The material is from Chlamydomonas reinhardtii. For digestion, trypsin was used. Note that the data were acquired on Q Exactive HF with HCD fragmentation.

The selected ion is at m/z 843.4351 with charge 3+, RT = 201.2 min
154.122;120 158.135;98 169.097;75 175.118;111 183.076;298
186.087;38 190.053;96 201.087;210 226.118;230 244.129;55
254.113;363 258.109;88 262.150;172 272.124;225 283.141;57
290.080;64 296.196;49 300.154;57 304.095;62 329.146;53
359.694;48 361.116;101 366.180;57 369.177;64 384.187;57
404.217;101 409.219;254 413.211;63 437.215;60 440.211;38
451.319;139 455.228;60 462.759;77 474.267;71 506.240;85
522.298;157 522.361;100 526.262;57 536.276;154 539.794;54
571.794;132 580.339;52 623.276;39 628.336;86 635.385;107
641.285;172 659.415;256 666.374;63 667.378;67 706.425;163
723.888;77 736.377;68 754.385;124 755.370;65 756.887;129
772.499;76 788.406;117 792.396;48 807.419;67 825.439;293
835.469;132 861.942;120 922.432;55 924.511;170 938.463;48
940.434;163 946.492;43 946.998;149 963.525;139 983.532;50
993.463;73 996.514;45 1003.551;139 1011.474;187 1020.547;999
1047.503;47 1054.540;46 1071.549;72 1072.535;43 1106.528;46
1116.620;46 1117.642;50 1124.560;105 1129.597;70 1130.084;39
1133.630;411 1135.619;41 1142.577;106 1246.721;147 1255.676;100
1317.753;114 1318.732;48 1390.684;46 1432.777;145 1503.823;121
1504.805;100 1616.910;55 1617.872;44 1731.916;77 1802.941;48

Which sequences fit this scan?
#1 (+42.01)-ASAPAGGTAADLADALLGQEALLFSR [99%]

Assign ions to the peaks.
mz,ion
175.12,y1
262.15,y2
409.22,y3
522.30,y4
635.39,y5
706.43,y6
835.47,y7
963.53,y8
1020.55,y9
1133.63,y10
1246.72,y11
1317.75,y12
1432.78,y13
1503.82,y14
1616.91,y15
1731.92,y16
1802.94,y17
201.09,b2
272.12,b3
369.18,b4
440.21,b5
946.49,y8-NH3
1071.55,y22-H2O++
183.08,b2-H2O
254.11,b3-H2O
244.13,a3
169.10,int. AP
186.09,int. GQ
226.12,int. PAG
258.11,int. QE
283.14,int. PAGG
300.15,int. ADL
329.15,int. QEA
384.19,int. PAGGT
455.23,int. PAGGTA

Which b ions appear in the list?
b2, b3, b4 and b5.